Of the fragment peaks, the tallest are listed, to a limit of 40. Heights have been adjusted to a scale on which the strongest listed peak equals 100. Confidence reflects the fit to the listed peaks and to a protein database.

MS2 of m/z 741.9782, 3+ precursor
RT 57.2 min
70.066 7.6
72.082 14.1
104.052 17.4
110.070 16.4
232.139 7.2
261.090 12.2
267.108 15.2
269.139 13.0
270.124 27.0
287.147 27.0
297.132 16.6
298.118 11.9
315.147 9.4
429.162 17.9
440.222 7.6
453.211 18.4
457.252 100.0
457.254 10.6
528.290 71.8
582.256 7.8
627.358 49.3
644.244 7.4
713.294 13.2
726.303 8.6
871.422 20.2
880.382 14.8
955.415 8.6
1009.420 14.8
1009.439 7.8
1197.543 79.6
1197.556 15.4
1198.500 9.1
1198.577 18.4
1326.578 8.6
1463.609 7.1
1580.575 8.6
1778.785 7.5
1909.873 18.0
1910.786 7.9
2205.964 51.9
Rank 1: QWMESVHEPNDEDVAPQGR
Match confidence: secure
Calculated mass: 2222.9651 Da
Mass error: -23.5 ppm
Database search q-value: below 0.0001
Residues the ladder does not order: Q1-W2, E4-H7, P9-D11, E12-D13, P16-Q17, G18-R19
Explained peaks: {"457.252": "y4", "528.290": "y5", "627.358": "y6", "287.147": "a2", "871.422": "y8", "453.211": "internal ESVH", "1198.577": "y11 iso1", "1909.873": "y17", "429.162": "b3-NH3", "104.052": "Imm-M", "297.132": "b2-H2O", "110.070": "Imm-H", "1197.556": "y11", "267.108": "internal HE", "1009.420": "b8-H2O", "880.382": "b7-H2O", "72.082": "Imm-V", "261.090": "internal ME", "298.118": "b2-NH3", "315.147": "b2", "1326.578": "y12", "1580.575": "b13-NH3", "955.415": "y17 2+", "70.066": "Imm-P", "440.222": "y4-NH3", "1778.785": "y16", "644.244": "b5-H2O", "232.139": "y2"}

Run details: The sample: organism: Lactobacillus reuteri; strain: ATCC 23272; material: cell pellet; time: 60 h growth; medium: MRS broth, anaerobic. The protein sample was treated with trypsin for digestion. Measurements were performed with TripleTOF 5600 as the instrument.